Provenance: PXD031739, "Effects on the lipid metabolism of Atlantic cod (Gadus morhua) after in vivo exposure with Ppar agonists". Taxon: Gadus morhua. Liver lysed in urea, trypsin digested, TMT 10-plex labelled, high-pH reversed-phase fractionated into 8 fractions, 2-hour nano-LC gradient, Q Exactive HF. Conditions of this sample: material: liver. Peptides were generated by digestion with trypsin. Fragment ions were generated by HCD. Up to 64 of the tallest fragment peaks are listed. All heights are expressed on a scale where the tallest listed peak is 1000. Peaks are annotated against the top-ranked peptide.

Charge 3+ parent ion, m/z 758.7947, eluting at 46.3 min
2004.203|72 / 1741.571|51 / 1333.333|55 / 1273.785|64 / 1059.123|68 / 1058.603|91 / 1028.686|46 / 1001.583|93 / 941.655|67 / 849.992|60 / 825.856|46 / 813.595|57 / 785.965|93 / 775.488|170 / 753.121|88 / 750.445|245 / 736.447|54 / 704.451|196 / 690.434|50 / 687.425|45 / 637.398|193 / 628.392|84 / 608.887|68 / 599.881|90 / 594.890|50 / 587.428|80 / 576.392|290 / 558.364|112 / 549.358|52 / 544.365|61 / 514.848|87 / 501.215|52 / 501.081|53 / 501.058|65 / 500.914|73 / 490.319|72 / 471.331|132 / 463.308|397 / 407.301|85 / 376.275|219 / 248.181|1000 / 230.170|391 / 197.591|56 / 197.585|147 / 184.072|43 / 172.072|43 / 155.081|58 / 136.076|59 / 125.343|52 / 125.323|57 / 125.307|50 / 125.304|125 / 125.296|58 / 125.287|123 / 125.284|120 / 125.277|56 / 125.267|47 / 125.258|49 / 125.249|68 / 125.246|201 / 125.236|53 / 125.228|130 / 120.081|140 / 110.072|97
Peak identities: 376.275 = y1 | 463.308 = y2 | 576.392 = y3 | 704.451 = y4 | 775.488 = y5 | 1001.583 = y7 | 1058.603 = y8 | 587.428 = b1 | 813.595 = b3 | 407.301 = b3 2+ | 941.655 = b4 | 471.331 = b4 2+ | 1028.686 = b5 | 514.848 = b5 2+ | 558.364 = b6 2+ | 608.887 = b7 2+ | 1273.785 = b8 | 637.398 = b8 2+ | 750.445 = b10 2+ | 785.965 = b11 2+ | 849.992 = b12 2+ | 687.425 = y4-NH3 | 549.358 = b6-H2O 2+ | 599.881 = b7-H2O 2+ | 628.392 = b8-H2O 2+ | 753.121 = precursor-NH3 3+ | 155.081 = GP internal | 230.170 = whole tag
Candidates, best first:
1. [+229.1629]-K[+229.1629]LLQSSTGPEAQISK[+229.1629] [99%]
Modified residues: a TMT 6/10/11-plex tag on the N-terminus, a TMT 6/10/11-plex tag on K1 and a TMT 6/10/11-plex tag on K15 | Elemental formula: C92[13C]12H179N22[15N]3O30 | Error: +2.6 ppm | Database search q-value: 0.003 | Protein's organism: Gadus morhua | Termini: one end was not made by the enzyme